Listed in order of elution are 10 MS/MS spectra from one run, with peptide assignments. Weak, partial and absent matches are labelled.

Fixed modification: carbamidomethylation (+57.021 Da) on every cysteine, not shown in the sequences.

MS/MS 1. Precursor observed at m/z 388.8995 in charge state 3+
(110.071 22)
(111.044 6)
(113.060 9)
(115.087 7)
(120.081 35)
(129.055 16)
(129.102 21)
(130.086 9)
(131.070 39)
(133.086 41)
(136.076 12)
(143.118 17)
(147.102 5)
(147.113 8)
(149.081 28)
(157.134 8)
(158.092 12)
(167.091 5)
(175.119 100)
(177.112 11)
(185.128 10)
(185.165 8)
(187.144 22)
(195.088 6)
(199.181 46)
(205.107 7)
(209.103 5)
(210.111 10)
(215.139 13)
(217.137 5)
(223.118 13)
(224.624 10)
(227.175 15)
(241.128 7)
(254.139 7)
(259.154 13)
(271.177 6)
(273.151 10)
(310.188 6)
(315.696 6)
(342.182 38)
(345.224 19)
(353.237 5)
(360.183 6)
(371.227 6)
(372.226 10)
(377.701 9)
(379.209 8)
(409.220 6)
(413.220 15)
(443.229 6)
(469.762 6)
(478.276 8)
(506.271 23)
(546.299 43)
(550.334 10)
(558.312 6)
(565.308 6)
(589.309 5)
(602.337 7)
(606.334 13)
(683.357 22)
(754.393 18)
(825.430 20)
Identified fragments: y1 = 175.119 | a2 = 199.181 | y5 = 546.299 | y6++ = 342.182 | immonium H = 110.071 | y6 = 683.357 | y8 = 825.430 | y7 = 754.393 | b2 = 227.175 | y8++ = 413.220 | y1-NH3 = 158.092 | y7++ = 377.701 | y2-NH3 = 271.177 | y9++ = 469.762
Candidate: ILIAAHGNSLR
Confidence: secure, 99%
Other possibilities: none in contention

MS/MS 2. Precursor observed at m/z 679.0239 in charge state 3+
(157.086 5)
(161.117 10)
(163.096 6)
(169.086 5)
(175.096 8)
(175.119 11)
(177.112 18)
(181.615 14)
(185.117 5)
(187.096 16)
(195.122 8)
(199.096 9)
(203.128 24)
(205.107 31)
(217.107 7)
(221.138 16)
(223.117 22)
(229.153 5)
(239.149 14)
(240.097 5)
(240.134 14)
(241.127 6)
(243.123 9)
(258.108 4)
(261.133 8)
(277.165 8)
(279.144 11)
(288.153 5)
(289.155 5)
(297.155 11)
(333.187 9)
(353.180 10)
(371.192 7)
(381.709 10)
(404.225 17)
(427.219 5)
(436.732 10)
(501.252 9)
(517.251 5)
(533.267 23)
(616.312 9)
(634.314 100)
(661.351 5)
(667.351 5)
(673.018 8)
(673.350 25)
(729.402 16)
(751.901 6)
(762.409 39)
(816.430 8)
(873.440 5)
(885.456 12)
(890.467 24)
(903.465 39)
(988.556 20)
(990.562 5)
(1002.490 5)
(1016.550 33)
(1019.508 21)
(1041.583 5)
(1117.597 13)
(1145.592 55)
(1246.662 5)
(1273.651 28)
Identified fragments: y6 = 634.314 | b10 = 1145.592 | y7 = 762.409 | b8 = 903.465 | b9 = 1016.550 | b11 = 1273.651 | prec-NH3+++ = 673.350 | y8 = 890.467 | y5 = 533.267 | y9 = 1019.508 | a9 = 988.556 | y4 = 404.225 | b6 = 729.402 | a10 = 1117.597 | b8-H2O = 885.456 | y1 = 175.119 | y8-H2O++ = 436.732 | y7++ = 381.709 | int. IEQ-H2O = 353.180 | y9-H2O++ = 501.252 | y3 = 333.187 | b7 = 816.430 | prec-H2O+++ = 673.018 | int. IEQ = 371.192 | b13++ = 751.901 | b4 = 517.251 | y8-NH3 = 873.440 | y9-NH3 = 1002.490 | int. ISS = 288.153 | int. EQ-H2O = 240.097 | int. EQ = 258.108
Candidate: SSWRVISSIEQKTEASAR
Confidence: secure, 99%
Other possibilities: none in contention

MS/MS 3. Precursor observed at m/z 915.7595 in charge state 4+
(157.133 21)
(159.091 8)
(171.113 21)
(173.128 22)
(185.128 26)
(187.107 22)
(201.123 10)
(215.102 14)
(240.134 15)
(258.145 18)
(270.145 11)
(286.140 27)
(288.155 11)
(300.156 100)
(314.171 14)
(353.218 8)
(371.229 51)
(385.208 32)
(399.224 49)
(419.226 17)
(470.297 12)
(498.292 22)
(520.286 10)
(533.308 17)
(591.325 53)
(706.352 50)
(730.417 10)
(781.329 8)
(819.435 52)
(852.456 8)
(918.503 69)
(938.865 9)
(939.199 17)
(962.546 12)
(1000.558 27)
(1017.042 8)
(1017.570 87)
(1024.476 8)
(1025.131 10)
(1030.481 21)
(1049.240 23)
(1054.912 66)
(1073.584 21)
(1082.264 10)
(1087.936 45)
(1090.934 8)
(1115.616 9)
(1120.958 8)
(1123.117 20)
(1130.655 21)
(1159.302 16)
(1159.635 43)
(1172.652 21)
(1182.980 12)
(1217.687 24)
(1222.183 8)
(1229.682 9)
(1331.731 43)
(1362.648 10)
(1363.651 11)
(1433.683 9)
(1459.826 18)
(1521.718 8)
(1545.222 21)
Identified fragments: b3 = 300.156 | y9 = 1017.570 | y8 = 918.503 | y28+++ = 1054.912 | y5 = 591.325 | y7 = 819.435 | a4 = 371.229 | y6 = 706.352 | b4 = 399.224 | y29+++ = 1087.936 | y31+++ iso1 = 1159.635 | y12 = 1331.731 | int. ADVV = 385.208 | int. ADV = 286.140 | y27+++ = 1000.558 | b2 = 185.128 | y11 = 1217.687 | int. SI-CO = 173.128 | int. DV-CO = 187.107 | b5 = 498.292 | b10-NH3 = 1030.481 | a2 = 157.133 | y10 = 1130.655 | y13 = 1459.826 | y25+++ iso1 = 939.199 | y31+++ = 1159.302 | int. DV = 215.102 | int. DVV = 314.171 | y26+++ = 962.546 | a5 = 470.297 | y32+++ = 1182.980 | int. ATP = 270.145 | int. SI = 201.123 | y4 = 520.286 | y13++ = 730.417 | y25+++ = 938.865 | y30+++ = 1120.958
Candidate: IADVVYNASNNELVRTKTLVKNSIVVIDATPFR
Confidence: secure, 99%
Other possibilities: none in contention

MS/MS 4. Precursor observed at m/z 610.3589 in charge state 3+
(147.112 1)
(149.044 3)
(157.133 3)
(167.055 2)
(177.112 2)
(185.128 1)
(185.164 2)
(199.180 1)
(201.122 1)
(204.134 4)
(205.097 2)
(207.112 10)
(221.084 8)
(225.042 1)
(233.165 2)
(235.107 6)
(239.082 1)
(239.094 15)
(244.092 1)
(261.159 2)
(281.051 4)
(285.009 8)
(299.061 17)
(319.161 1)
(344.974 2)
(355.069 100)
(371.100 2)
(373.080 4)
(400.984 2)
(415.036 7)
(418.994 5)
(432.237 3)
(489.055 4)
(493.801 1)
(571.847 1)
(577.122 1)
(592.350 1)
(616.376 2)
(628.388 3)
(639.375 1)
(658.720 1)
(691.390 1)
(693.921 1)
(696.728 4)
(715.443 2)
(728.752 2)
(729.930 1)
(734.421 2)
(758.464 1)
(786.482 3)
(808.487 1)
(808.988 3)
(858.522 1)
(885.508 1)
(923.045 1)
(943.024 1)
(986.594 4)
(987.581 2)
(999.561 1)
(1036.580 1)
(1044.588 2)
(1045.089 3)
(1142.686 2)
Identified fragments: y11 = 986.594 | y14++ = 628.388 | y9 = 786.482 | y7 = 616.376 | b2 = 205.097 | y8 = 715.443 | y13 = 1142.686 | y13++ = 571.847 | y2-NH3 = 201.122 | y1 = 147.112 | y11++ = 493.801
Candidate: FGANAILGVSLAVAKAGAAK
Confidence: probable, 90%
Other possibilities: none in contention

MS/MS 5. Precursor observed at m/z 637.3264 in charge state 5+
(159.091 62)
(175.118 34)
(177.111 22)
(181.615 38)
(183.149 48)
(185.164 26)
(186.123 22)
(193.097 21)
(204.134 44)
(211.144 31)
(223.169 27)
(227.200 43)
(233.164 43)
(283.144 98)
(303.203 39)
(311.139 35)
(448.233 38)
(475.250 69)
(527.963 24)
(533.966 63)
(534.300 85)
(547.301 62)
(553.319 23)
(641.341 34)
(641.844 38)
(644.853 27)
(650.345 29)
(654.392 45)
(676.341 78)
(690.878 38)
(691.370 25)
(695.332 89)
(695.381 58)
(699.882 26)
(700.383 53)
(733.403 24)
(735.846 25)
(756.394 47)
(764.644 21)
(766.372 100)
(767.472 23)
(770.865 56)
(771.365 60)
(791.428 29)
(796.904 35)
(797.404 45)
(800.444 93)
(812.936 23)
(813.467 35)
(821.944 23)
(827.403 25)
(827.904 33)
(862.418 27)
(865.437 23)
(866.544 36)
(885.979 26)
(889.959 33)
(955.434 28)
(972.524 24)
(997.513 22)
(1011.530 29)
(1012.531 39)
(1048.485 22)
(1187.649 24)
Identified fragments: y8 = 766.372 | y7 = 695.332 | y5 = 475.250 | y15++ iso1 = 771.365 | y15++ = 770.865 | b14-H2O++ = 756.394 | y2 = 204.134 | y3 = 303.203 | b13-H2O++ = 690.878 | b12-H2O++ iso1 = 641.844 | b12-H2O++ = 641.341 | y16++ iso1 = 827.904 | b12++ = 650.345 | b17++ = 885.979 | b13++ = 699.882 | b13-NH3++ = 691.370 | y16++ = 827.403 | y9 = 865.437 | b15++ = 821.944 | b15-H2O++ = 812.936
Candidate: ESLIDGIKRATDVMIAGKVCCVAGYGDVGK
Confidence: probable, 90%
Other possibilities: none in contention
Further peaks fit a co-eluting peptide: GKGLLNAIVINQKFDAWEVCLR (4+), giving y1 = 175.118 | b2 = 186.123 | y3 = 448.233 | y4 = 547.301 | b7 = 654.392 | y5 = 676.341 | b8 = 767.472 | y6 = 862.418 | b9 = 866.544 | y8 = 1048.485

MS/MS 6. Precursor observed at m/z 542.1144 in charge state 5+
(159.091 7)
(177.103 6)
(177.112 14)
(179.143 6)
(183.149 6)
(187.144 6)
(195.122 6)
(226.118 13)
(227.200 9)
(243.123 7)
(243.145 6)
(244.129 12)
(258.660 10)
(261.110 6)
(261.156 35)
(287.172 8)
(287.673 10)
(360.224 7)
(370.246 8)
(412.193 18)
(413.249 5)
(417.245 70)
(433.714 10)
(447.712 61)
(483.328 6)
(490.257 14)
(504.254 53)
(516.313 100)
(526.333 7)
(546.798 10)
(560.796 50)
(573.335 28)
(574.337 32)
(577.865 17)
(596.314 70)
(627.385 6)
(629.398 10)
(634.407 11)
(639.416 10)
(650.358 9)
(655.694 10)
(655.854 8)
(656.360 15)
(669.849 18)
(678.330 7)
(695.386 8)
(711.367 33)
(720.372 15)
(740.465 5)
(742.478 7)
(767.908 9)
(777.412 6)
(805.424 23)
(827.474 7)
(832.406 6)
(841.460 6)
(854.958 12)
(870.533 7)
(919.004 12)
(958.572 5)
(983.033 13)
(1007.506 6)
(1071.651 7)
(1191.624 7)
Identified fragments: y5 = 516.313 | b11++ = 596.314 | y4 = 417.245 | b8++ = 447.712 | b9++ = 504.254 | b10++ = 560.796 | y2 = 261.156 | b13-H2O++ = 711.367 | b15++ = 805.424 | b7++ = 412.193 | b12++ = 669.849 | y11++ = 577.865 | b13++ = 720.372 | b18++ = 983.033 | y2-NH3 = 244.129 | b17++ = 919.004 | b16++ = 854.958 | y12++ = 634.407 | y6 = 629.398 | b18+++ = 655.694 | y5++ = 258.660 | b14-H2O++ = 767.908 | int. KQL = 370.246 | y7 = 742.478 | y3 = 360.224 | b11 = 1191.624 | y8 = 870.533 | y2-H2O = 243.145 | b9 = 1007.506 | int. KQLI = 483.328 | int. GVKQ = 413.249
Candidate: NGQTREHALLAFTLGVKQLIVGVNK
Confidence: secure, 99%
Other possibilities: none in contention

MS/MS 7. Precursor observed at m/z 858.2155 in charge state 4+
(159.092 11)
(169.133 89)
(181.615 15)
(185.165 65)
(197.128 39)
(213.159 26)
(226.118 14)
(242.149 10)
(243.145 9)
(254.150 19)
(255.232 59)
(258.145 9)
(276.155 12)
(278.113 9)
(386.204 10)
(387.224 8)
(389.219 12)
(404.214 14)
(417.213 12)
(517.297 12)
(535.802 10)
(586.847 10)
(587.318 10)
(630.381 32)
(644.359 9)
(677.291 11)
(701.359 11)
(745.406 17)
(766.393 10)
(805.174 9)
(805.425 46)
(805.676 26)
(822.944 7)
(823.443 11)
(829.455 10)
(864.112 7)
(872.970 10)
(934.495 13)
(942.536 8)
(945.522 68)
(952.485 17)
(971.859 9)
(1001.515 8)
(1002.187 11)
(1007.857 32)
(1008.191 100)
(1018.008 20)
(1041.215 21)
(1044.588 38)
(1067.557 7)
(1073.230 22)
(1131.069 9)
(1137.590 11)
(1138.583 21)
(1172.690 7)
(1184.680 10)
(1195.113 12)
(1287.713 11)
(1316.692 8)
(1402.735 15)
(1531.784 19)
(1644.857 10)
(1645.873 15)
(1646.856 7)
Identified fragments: y26+++ iso1 = 1008.191 | int. VP-CO = 169.133 | y8 = 945.522 | a2 = 185.165 | int. VP = 197.128 | y9 = 1044.588 | y5 = 630.381 | y26+++ = 1007.857 | b2 = 213.159 | y28+++ = 1073.230 | y19++ = 1138.583 | y17++ = 1018.008 | int. PVG = 254.150 | y13 = 1531.784 | y6 = 745.406 | y16++ = 952.485 | y12 = 1402.735 | y14 iso1 = 1645.873 | y3 = 404.214 | y24+++ = 934.495 | y20++ = 1195.113 | y2 = 276.155 | int. PVGY = 417.213 | y4 = 517.297 | y11 = 1287.713 | y14++ iso1 = 823.443 | int. PVGYGI = 587.318 | y13++ = 766.393 | y10++ = 586.847 | y3-H2O = 386.204 | y14 = 1644.857 | int. LQ = 242.149 | y2-H2O = 258.145 | y28++++ = 805.174 | y11++ = 644.359 | int. GYG = 278.113 | int. NK = 243.145 | b26+++ = 971.859 | y14++ = 822.944 | y10 = 1172.690
Candidate: LVPVGYGINKLQIMCVIEDDKVSIDLLQEK
Confidence: secure, 99%
Other possibilities: none in contention

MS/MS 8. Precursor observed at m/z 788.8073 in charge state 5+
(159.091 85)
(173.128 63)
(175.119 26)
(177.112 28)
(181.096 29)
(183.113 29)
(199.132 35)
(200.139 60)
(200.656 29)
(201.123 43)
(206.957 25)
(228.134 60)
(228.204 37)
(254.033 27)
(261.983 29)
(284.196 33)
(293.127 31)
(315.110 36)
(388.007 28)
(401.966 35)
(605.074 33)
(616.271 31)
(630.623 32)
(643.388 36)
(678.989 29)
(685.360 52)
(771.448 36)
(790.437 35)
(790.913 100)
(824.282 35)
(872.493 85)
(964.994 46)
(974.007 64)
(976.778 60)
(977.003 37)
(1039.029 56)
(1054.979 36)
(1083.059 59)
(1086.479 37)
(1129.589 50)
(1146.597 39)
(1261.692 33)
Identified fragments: y7 = 872.493 | b2 = 228.134 | a2 = 200.139 | y10 = 1129.589 | b18-NH3++ = 964.994 | b21++ = 1146.597 | y6 = 771.448 | y5 = 643.388 | y1 = 175.119
Candidate: QVAGSMKLELAQYREVAAFAQFGSDLDAATQQLLNR
Confidence: uncertain, 60%
Other possibilities: none in contention

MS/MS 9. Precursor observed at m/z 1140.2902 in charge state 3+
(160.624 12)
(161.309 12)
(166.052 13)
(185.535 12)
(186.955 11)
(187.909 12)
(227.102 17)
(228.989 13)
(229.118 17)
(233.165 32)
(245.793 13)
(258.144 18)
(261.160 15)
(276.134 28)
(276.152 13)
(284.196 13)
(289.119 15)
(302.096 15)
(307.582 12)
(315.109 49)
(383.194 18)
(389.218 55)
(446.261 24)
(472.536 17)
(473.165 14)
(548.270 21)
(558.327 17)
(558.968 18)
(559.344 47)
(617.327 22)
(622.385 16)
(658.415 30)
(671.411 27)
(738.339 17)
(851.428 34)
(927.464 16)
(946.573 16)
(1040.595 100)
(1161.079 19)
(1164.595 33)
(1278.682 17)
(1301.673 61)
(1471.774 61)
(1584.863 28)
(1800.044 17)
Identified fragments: y10 = 1040.595 | y14 = 1471.774 | y12 = 1301.673 | b3 = 389.218 | y5 = 559.344 | b7 = 851.428 | b10 = 1164.595 | a2 = 233.165 | y6 = 658.415 | int. FQ = 276.134 | y15 = 1584.863 | y4 = 446.261 | b5 = 617.327 | int. PEGV = 383.194 | y2-H2O = 258.144 | int. VE = 229.118 | int. PE = 227.102 | b2 = 261.160 | int. IGI = 284.196 | y2 = 276.152
Candidate: LFQVEYAIEAIKLGSTAIGICTPEGVVLAVEK
Confidence: probable, 90%
Other possibilities: none in contention

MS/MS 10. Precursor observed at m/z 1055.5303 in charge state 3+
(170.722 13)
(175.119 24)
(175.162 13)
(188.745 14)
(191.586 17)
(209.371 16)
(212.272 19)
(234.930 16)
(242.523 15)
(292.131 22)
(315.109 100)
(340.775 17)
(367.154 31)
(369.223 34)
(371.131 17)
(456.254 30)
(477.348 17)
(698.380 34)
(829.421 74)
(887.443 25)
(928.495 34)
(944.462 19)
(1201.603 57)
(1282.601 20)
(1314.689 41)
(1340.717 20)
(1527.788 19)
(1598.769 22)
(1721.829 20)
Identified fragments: y7 = 829.421 | y10 = 1201.603 | y11 = 1314.689 | y8 = 928.495 | y6 = 698.380 | y3 = 369.223 | y4 = 456.254 | y1 = 175.119 | b10 = 944.462
Candidate: AVTLSGSAEQITQCIYQICLVMLESPPR
Confidence: probable, 90%
Other possibilities: none in contention

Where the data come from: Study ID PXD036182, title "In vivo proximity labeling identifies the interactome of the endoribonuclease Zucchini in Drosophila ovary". The sample comes from Drosophila melanogaster. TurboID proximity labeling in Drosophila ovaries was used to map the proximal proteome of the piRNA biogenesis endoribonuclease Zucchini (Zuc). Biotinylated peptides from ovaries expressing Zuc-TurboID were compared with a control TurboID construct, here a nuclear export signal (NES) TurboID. Sample details: material: ovary; extract: streptavidin-enriched biotinylated peptides. The digesting enzyme was trypsin. Instrument: Orbitrap Eclipse, HCD.